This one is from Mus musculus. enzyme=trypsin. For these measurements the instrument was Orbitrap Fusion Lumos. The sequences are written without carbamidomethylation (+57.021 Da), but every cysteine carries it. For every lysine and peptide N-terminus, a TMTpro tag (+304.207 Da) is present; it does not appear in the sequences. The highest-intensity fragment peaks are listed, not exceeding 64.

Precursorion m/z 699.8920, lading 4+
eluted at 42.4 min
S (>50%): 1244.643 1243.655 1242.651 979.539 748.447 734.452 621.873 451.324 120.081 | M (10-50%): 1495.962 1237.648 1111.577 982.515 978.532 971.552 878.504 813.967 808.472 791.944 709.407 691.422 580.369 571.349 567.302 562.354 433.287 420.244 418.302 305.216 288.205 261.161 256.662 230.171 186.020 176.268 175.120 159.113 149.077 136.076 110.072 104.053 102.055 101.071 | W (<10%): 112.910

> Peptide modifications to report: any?
The answer is no.

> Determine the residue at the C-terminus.
Lysine, K.

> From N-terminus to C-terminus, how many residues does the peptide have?
It has 16 residues.

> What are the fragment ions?
451.32 y1
580.37 y2
709.41 y3
808.47 y4
433.29 b2^2
571.35 b4^2
621.87 b5^2
748.45 b8^2
813.97 b9^2
562.35 y2-H2O
101.07 Imm-Q
102.06 Imm-E
104.05 Imm-M
120.08 Imm-F
305.22 tag ion

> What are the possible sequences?
QKFETPGVMQFSVEEK 99%

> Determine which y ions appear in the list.
y1, y2, y3 and y4.

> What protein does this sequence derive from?
2-oxoglutarate dehydrogenase-like, mitochondrial (Ogdhl, E9Q7L0), residues 242 to 257.